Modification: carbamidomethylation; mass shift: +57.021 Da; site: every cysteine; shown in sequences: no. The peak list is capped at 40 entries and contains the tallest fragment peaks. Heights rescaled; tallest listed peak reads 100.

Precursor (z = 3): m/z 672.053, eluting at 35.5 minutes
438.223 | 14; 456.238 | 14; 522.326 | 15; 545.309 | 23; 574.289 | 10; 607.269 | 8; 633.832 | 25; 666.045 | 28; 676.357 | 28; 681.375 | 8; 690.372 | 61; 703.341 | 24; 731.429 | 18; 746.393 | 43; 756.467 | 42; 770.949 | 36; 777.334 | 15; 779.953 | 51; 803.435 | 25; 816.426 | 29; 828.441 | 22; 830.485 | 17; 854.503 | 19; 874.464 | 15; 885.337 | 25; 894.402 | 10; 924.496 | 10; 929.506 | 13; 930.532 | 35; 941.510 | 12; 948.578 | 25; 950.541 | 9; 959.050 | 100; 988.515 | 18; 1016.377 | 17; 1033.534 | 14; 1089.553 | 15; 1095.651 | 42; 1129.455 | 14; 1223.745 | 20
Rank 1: PGSITPHTKFEAIIYVLK
Reliability: very strong, 99%
Molecular formula: C96H152N22O25
Theoretical neutral mass: 2013.1299 Da
Share of listed intensity explained: 54%
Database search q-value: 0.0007
Precursor neutral mass: 2013.137 Da
Stretches of unproven order: S3-I4, H7-T8, E11-A12, V16-K18
What each peak is: y17^2 = 959.05 | b13^2 = 690.37 | y13^2 = 779.95 | y9 = 1095.65 | y13-H2O^2 = 770.95 | y16^2 = 930.53 | precursor-H2O^3 = 666.05 | b12^2 = 633.83 | y8 = 948.58 | b15^2 = 828.44 | y10 = 1223.75 | y12^2 = 731.43 | y14^2 = 830.49 | y4 = 522.33 | b5 = 456.24 | y17-NH3^2 = 950.54 | b13-H2O^2 = 681.38

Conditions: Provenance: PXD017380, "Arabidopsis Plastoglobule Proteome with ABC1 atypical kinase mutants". Taxon: Arabidopsis thaliana. The sample was digested using trypsin. The mass spectrometer used for acquisition was Q Exactive.